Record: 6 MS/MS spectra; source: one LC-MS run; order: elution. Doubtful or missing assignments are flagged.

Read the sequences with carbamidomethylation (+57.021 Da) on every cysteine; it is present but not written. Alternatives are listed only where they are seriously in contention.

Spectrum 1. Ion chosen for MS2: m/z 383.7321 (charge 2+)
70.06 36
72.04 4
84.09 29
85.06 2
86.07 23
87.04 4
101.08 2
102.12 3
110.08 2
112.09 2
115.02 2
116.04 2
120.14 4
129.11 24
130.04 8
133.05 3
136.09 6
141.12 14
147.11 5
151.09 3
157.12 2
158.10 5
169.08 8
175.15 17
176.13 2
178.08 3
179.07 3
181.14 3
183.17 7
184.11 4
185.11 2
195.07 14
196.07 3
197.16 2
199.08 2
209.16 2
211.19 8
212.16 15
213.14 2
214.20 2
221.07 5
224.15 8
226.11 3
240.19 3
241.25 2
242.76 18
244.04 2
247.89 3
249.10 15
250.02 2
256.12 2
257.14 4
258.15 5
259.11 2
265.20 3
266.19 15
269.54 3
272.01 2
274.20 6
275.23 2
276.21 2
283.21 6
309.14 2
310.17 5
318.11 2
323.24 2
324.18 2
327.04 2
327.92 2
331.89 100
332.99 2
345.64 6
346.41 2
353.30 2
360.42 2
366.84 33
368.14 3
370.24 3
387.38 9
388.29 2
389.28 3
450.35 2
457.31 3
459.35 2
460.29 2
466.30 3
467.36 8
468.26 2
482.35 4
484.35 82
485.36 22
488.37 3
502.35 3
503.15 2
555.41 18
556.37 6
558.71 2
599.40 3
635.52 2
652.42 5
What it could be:
- NPAPLVR, probability 0.95
Interpreted peaks:
y1: 175.15
y2: 274.20
y3: 387.38
y4: 484.35
y4^2: 242.76
y5: 555.41
y6: 652.42
b2: 212.16
b3: 283.21
y1-H2O: 157.12
y1-NH3: 158.10
y4-NH3: 467.36
b2-NH3: 195.07
b3-H2O: 265.20
b3-NH3: 266.19
imm P: 70.06
imm V: 72.04
imm L/I: 86.07
y3 isotope: 388.29
y4-NH3 isotope: 468.26
y4 isotope: 485.36
y5 isotope: 556.37

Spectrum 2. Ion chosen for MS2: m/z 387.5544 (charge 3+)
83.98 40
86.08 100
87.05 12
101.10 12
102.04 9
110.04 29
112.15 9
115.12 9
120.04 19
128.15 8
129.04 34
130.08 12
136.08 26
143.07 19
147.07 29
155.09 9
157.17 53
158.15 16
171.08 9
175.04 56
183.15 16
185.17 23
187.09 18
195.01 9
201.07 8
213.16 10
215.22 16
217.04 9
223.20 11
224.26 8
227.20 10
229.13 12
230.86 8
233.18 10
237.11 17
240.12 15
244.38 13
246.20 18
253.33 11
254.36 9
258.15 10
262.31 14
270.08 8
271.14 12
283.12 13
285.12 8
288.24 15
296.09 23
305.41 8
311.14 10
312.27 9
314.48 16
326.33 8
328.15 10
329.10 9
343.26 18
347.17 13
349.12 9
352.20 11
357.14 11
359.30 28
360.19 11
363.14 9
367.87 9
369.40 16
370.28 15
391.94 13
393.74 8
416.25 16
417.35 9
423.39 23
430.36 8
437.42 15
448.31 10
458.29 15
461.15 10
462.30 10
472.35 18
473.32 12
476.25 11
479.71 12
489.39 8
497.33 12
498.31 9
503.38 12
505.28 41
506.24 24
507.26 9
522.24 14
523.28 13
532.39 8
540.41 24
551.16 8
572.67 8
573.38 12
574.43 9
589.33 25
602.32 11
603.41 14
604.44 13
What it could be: unassigned

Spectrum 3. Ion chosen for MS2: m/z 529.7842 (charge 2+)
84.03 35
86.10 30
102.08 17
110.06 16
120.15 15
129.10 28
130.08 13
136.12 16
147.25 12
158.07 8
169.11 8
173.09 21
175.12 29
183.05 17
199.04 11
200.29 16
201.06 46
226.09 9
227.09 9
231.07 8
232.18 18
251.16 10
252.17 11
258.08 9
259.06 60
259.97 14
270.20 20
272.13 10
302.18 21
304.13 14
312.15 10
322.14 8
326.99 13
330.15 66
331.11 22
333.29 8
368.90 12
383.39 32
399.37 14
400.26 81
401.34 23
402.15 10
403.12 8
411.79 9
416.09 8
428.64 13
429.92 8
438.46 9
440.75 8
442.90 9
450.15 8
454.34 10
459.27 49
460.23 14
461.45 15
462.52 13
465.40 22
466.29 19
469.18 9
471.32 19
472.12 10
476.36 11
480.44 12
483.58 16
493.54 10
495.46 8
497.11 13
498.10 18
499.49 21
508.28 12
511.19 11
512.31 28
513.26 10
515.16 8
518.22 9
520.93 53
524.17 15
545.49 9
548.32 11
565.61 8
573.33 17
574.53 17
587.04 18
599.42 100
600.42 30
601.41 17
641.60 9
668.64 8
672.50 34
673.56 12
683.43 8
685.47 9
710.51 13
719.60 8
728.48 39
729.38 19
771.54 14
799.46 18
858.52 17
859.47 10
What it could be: no reliable match

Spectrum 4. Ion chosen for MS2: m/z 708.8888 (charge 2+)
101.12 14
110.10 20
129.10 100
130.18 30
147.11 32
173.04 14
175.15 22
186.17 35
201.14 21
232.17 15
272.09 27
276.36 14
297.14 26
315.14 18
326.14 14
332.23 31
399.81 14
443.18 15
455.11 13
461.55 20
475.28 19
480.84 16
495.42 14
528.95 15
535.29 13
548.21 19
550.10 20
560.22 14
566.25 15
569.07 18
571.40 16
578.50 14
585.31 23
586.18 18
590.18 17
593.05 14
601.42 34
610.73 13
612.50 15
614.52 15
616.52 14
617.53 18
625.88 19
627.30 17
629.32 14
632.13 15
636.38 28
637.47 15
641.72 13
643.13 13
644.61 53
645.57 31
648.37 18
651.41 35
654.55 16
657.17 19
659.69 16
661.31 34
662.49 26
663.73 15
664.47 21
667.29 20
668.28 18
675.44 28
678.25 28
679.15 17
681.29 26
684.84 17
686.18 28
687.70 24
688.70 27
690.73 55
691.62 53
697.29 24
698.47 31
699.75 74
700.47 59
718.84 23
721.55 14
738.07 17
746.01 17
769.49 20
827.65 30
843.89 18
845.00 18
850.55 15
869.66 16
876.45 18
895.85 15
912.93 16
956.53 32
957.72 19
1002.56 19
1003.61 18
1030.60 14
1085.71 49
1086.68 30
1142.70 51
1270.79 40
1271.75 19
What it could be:
- ISIDRLEEEGKK, probability 0.90
Interpreted peaks:
y1: 147.11
y3: 332.23
y4: 461.55
b2: 201.14
b5: 585.31
b6: 698.47
b7: 827.65
b8: 956.53
b9: 1085.71
b10: 1142.70
b11: 1270.79
y1-H2O: 129.10
precursor-H2O^2: 699.75
b8 isotope: 957.72
b9 isotope: 1086.68
b11 isotope: 1271.75

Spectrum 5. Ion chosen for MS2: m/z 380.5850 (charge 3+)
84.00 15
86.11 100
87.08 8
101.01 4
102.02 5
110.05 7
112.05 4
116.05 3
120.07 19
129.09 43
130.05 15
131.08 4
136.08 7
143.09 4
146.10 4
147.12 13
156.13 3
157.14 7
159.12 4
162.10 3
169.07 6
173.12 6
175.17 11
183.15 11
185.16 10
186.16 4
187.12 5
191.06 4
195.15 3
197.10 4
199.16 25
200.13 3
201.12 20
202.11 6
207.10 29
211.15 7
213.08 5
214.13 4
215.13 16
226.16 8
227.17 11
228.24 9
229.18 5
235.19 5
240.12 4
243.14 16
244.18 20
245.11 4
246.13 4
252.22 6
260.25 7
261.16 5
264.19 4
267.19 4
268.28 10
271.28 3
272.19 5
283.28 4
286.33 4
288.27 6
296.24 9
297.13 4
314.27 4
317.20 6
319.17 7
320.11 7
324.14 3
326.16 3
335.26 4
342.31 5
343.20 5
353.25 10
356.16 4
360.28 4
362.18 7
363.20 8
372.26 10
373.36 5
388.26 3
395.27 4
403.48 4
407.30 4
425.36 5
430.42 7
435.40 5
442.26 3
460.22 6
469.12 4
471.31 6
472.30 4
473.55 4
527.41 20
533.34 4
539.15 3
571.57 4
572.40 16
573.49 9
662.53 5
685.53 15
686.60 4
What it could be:
- LLEVLTVKPK, probability 0.98
Interpreted peaks:
y1: 147.12
y2: 244.18
y3: 372.26
y4: 471.31
y5: 572.40
y6: 685.53
b2: 227.17
b3: 356.16
y1-H2O: 129.09
y2-H2O: 226.16
a2: 199.16
imm L/I: 86.11
y6 isotope: 686.60

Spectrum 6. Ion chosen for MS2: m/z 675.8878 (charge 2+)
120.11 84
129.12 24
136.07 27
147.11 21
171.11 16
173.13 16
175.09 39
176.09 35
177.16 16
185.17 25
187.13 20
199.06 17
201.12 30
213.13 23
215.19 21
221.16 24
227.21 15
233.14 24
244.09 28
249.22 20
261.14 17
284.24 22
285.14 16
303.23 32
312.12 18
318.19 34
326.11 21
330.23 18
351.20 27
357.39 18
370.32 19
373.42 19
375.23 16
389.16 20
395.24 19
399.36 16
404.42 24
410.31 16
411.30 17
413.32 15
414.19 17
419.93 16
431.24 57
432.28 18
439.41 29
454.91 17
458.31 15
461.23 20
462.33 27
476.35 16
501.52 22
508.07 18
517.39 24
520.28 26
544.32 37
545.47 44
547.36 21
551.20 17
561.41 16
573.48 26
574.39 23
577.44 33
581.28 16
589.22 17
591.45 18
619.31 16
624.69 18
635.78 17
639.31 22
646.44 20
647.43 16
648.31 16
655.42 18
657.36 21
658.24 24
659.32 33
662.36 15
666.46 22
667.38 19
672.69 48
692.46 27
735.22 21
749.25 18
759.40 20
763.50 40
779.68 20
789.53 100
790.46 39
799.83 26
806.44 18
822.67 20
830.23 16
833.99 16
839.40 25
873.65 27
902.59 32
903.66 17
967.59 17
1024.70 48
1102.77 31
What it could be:
- FTSLIPDLLFGK, probability 0.90
Interpreted peaks:
y1: 147.11
y3: 351.20
y5: 577.44
y6: 692.46
y7: 789.53
y7^2: 395.24
y8: 902.59
y10: 1102.77
b2: 249.22
b6: 659.32
y1-H2O: 129.12
y2-NH3: 187.13
b3-H2O: 318.19
b4-H2O: 431.24
b5-H2O: 544.32
a2: 221.16
b4-H2O isotope: 432.28
y7 isotope: 790.46
y8 isotope: 903.66

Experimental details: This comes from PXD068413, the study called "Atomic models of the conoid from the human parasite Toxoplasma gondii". The biological source of the sample is Toxoplasma gondii. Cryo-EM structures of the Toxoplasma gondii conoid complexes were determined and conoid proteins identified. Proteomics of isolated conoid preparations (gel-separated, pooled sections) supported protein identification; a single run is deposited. The digest was prepared with trypsin. Instrument = Orbitrap Eclipse. Fragment m/z values are accurate only to about 0.5.